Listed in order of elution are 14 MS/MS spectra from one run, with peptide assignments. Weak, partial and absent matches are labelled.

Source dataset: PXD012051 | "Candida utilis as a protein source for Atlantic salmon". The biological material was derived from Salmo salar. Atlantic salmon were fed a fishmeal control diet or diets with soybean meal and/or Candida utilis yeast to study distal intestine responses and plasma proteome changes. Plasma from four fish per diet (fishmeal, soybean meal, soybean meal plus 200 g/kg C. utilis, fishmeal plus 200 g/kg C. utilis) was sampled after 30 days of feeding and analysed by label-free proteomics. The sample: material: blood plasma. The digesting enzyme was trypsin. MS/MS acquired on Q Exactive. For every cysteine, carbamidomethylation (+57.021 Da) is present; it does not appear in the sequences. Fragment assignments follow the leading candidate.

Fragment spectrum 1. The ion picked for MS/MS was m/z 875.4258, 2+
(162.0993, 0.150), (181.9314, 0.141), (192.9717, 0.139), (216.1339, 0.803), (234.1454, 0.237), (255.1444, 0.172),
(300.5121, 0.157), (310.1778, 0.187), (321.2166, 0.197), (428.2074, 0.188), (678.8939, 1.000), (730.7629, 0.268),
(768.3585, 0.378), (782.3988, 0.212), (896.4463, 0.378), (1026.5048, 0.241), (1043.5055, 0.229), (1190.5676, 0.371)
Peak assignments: 216.1339 [b2], 310.1778 [y2], 428.2074 [b4-H2O], 782.3988 [y6], 896.4463 [y7], 1026.5048 [y8-NH3], 1043.5055 [y8], 1190.5676 [y9]
Best candidate: SKTENFFNKENTYK
Probability correct: 0.90
Elemental formula: C78H116N20O26
Monoisotopic mass: 1748.8370 Da

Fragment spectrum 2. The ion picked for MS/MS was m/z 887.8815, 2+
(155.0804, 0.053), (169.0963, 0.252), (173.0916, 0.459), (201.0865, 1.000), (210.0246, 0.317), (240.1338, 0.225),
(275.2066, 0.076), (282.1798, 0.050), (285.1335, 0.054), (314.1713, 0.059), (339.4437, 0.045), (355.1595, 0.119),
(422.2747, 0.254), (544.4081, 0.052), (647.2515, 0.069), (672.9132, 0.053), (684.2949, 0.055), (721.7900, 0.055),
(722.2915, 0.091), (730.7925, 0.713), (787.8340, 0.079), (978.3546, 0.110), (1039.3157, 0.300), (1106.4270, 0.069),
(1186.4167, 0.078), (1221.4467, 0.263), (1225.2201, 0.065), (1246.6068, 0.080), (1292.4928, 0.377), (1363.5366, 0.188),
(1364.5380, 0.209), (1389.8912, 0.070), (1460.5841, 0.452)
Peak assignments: none
Best candidate: unassigned

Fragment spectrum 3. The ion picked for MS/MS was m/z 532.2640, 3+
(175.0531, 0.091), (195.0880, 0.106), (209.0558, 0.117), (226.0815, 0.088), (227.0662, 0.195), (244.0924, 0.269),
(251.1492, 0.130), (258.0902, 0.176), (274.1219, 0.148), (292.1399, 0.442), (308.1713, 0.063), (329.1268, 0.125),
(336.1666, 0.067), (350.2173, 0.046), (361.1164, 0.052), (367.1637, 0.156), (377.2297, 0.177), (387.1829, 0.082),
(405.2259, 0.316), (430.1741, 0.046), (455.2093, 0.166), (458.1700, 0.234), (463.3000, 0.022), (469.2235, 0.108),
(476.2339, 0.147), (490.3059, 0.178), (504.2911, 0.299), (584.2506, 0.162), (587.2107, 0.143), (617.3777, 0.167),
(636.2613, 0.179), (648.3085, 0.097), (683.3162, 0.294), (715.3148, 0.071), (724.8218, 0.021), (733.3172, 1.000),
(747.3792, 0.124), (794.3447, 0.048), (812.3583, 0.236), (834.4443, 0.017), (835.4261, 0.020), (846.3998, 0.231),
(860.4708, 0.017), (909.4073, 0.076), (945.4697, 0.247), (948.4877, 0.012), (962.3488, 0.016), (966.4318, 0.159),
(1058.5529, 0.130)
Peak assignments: none
Best candidate: unknown
A peptide near this m/z would explain some peaks: VGPEVDMYR, charge 2, m/z 533.25; its peaks: 469.2235 [y3], 584.2506 [y4], 683.3162 [y5], 812.3583 [y6], 909.4073 [y7], 966.4318 [y8]

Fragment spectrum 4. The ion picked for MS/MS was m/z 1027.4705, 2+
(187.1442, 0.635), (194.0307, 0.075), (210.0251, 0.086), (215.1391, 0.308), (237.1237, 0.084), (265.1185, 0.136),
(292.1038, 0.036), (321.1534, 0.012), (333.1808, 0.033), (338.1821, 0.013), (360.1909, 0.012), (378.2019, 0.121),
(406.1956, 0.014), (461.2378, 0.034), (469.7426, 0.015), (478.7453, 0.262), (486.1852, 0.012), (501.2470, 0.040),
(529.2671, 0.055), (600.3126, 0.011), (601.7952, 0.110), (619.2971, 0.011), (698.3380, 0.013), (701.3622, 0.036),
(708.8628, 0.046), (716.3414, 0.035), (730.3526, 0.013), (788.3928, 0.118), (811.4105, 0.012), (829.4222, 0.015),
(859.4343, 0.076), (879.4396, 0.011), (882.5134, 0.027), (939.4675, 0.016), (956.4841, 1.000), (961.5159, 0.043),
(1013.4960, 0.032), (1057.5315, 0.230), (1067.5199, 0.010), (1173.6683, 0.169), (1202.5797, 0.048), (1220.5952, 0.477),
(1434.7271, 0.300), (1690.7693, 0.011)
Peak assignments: none
Best candidate: not identified

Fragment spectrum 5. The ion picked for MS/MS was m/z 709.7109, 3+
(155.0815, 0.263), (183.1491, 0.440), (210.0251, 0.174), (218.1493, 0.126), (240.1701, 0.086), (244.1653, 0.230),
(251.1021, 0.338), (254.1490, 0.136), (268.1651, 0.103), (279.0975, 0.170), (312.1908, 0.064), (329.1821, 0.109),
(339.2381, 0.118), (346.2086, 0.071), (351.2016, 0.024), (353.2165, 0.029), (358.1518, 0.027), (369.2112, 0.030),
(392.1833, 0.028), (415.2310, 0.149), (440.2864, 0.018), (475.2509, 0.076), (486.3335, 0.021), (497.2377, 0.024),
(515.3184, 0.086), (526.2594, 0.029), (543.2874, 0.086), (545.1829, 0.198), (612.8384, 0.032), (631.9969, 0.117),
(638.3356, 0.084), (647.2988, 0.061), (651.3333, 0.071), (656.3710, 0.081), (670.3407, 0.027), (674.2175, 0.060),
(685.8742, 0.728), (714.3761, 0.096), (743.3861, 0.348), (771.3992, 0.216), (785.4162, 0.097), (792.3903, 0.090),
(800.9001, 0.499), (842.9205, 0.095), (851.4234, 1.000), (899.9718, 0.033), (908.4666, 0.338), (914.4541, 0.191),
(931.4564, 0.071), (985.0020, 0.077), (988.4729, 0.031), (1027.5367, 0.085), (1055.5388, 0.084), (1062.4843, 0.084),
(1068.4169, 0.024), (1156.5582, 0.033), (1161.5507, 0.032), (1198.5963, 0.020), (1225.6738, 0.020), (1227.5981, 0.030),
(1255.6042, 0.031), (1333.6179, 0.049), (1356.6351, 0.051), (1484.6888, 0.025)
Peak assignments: none
Best candidate: unknown

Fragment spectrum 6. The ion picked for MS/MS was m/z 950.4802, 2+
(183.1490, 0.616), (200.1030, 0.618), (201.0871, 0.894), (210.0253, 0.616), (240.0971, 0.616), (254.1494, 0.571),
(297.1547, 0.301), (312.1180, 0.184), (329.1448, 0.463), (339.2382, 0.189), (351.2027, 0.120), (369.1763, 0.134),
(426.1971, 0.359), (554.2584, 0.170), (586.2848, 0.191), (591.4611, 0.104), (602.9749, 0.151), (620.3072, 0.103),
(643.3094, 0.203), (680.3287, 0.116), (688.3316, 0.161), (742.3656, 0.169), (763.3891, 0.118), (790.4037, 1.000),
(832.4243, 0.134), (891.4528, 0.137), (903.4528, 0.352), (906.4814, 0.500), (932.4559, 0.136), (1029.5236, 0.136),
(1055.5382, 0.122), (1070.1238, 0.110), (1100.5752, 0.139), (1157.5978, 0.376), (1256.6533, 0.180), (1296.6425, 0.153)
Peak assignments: none
Best candidate: unidentified

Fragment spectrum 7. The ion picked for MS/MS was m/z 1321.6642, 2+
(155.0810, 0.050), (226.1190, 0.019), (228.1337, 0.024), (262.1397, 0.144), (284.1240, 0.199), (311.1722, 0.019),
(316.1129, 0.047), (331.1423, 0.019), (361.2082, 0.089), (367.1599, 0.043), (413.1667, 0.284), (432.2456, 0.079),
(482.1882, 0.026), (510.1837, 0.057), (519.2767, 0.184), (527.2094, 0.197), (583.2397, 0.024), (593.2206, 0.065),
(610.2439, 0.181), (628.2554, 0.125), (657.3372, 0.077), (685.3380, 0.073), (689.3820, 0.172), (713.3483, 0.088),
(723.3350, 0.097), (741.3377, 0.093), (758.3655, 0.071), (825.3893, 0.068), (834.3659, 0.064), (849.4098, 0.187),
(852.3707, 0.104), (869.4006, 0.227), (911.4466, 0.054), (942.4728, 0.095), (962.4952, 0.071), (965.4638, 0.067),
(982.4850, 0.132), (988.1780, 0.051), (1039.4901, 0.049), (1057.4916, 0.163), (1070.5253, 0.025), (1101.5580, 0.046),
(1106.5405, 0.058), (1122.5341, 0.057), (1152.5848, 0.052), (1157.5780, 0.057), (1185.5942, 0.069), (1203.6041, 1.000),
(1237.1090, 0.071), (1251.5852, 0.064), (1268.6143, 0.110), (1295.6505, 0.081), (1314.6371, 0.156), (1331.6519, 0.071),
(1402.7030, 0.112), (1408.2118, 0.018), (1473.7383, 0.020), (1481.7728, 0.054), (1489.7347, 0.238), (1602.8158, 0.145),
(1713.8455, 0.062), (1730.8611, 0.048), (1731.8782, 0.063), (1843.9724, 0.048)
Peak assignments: none
Best candidate: not identified

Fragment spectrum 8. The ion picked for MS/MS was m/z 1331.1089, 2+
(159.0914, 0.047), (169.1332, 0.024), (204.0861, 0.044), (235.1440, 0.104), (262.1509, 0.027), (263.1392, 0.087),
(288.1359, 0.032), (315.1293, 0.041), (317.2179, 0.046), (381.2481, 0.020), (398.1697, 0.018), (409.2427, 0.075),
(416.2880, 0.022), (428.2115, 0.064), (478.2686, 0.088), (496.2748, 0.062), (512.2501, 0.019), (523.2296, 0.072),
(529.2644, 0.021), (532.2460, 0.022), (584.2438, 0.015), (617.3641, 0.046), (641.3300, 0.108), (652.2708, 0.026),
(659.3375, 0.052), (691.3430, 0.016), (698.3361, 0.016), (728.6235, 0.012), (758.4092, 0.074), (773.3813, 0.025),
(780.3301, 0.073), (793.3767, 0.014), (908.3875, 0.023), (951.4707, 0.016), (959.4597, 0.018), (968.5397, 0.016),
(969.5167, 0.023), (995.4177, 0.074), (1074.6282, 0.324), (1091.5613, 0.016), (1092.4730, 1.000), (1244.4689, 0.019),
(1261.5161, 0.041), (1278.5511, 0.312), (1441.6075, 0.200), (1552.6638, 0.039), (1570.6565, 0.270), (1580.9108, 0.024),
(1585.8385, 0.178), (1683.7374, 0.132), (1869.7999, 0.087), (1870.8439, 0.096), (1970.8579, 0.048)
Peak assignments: none
Best candidate: no peptide assigned

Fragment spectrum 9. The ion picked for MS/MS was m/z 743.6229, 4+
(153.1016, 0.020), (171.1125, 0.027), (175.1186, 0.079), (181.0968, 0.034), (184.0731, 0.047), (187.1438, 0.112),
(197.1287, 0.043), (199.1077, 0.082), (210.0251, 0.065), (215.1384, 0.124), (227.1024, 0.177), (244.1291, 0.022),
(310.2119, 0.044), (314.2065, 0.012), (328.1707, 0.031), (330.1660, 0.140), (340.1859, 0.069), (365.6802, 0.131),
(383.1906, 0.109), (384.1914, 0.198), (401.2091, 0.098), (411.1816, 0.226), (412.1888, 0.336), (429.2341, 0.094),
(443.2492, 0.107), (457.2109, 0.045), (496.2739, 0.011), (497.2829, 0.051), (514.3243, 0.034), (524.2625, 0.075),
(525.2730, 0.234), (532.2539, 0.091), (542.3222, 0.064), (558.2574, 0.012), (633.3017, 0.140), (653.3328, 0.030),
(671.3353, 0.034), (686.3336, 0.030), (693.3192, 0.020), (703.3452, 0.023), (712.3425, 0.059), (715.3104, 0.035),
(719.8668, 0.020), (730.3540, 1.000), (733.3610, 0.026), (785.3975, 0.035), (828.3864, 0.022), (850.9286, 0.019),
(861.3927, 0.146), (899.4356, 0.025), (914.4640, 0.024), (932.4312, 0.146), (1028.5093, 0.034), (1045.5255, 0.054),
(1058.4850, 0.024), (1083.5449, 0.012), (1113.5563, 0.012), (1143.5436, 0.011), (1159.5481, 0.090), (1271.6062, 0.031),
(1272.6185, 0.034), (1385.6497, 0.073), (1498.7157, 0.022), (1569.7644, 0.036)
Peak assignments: 171.1125 [int. PT-CO], 175.1186 [y1], 181.0968 [int. PT-H2O], 187.1438 [a2], 197.1287 [b2-H2O], 199.1077 [int. PT], 215.1384 [b2], 227.1024 [int. PE], 244.1291 [int. KD], 310.2119 [b3-H2O], 328.1707 [int. VPM], 330.1660 [int. TLD], 340.1859 [int. PEL], 365.6802 [y6^2], 384.1914 [y3-NH3], 401.2091 [y3], 429.2341 [int. TLDV], 443.2492 [b4], 457.2109 [int. PMVE], 514.3243 [a5], 532.2539 [y4], 542.3222 [b5], 558.2574 [int. PMVET], 633.3017 [y5], 693.3192 [y12-NH3^2], 712.3425 [y6-H2O], 730.3540 [y6], 850.9286 [b15^2], 861.3927 [y7], 932.4312 [y8], 1271.6062 [y11], 1272.6185 [y11+i]
Best candidate: ITLDVPMVETLKDNMPELAMPTMPER
Probability correct: 0.90
Elemental formula: C128H215N31O41S4
Monoisotopic mass: 2970.4575 Da

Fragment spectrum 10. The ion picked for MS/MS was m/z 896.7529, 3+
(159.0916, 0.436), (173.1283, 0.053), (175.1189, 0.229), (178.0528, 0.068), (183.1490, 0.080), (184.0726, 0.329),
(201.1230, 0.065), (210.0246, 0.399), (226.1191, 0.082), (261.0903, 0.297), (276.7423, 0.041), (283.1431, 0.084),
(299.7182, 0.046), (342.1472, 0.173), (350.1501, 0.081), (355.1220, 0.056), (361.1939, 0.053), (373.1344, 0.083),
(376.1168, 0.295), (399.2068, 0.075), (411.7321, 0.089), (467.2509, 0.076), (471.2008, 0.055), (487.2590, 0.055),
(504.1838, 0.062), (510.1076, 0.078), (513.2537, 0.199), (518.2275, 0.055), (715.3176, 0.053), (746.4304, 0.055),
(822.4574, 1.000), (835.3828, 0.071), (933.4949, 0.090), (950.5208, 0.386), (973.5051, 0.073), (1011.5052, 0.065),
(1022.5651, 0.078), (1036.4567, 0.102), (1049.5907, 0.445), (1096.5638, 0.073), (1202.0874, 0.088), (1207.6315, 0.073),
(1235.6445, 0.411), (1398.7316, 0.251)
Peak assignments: 159.0916 [immonium W], 175.1189 [y1], 226.1191 [int. QP], 261.0903 [int. ME], 342.1472 [b3], 350.1501 [int. YW], 355.1220 [int. EDQ-H2O], 373.1344 [int. EDQ], 376.1168 [int. MED], 399.2068 [y3], 411.7321 [y7^2], 467.2509 [y8-NH3^2], 513.2537 [y4], 822.4574 [y7], 933.4949 [y8-NH3], 950.5208 [y8], 1049.5907 [y9], 1235.6445 [y10], 1398.7316 [y11]
Best candidate: [Gln->pyro-Glu]-QVMEDQEGSGVFYWVQPLVNSHR
Probability correct: 0.90
Elemental formula: C120H174N32O37S
Monoisotopic mass: 2687.2438 Da

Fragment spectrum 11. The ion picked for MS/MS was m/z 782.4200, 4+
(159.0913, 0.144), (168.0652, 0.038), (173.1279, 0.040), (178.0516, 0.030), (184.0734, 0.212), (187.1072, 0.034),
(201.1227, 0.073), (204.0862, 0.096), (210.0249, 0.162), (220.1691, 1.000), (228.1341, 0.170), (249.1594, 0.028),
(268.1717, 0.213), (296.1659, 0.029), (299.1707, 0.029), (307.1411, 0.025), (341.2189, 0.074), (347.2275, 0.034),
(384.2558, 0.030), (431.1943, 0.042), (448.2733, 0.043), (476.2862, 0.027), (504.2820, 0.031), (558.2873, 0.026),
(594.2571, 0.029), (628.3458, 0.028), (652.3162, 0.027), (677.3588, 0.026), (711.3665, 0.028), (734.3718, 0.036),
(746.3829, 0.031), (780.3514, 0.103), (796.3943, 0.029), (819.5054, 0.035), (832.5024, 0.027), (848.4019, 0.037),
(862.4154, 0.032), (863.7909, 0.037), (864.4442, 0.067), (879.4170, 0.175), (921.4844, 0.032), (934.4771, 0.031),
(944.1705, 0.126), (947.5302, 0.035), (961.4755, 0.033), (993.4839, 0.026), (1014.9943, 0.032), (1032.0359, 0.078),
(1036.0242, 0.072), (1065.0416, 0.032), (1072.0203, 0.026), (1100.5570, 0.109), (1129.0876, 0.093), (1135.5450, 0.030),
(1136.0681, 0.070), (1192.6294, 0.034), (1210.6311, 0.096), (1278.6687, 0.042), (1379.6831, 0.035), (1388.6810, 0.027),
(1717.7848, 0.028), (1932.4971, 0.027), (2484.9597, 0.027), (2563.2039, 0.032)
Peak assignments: none
Best candidate: not identified

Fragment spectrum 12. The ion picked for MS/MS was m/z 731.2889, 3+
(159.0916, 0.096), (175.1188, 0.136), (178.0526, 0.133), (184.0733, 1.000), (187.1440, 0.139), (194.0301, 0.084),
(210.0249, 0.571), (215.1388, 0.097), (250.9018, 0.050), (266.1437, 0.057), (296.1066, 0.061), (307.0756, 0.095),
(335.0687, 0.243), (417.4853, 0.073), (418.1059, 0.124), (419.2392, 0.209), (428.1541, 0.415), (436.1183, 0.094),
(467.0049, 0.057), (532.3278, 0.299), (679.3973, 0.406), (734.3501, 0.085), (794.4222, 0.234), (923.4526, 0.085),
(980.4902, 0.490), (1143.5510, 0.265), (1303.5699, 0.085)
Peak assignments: none
Best candidate: none found

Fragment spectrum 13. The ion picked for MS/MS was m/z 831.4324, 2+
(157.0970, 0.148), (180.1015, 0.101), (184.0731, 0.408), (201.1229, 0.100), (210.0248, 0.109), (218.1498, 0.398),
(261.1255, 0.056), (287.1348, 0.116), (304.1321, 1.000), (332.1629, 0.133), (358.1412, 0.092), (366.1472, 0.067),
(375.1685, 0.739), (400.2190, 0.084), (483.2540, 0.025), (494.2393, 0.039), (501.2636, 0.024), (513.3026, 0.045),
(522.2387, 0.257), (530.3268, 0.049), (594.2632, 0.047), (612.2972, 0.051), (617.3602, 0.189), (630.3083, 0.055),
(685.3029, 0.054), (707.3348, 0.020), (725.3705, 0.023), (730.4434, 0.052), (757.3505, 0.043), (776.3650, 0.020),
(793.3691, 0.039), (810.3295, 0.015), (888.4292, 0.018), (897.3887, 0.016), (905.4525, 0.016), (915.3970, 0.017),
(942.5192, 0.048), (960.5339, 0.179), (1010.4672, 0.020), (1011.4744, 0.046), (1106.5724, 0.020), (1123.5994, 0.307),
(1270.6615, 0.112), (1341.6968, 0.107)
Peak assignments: none
Best candidate: not identified

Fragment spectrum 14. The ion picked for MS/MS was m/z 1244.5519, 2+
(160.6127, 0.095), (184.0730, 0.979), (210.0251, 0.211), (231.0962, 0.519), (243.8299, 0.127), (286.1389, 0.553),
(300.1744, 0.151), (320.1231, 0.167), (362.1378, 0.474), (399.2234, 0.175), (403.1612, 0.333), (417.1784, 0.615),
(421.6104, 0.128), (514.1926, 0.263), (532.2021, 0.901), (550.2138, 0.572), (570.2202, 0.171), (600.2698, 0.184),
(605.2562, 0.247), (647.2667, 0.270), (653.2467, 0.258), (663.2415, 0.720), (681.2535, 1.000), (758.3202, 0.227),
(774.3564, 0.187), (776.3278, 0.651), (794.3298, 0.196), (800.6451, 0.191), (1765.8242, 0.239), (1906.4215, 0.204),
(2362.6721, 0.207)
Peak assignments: none
Best candidate: unknown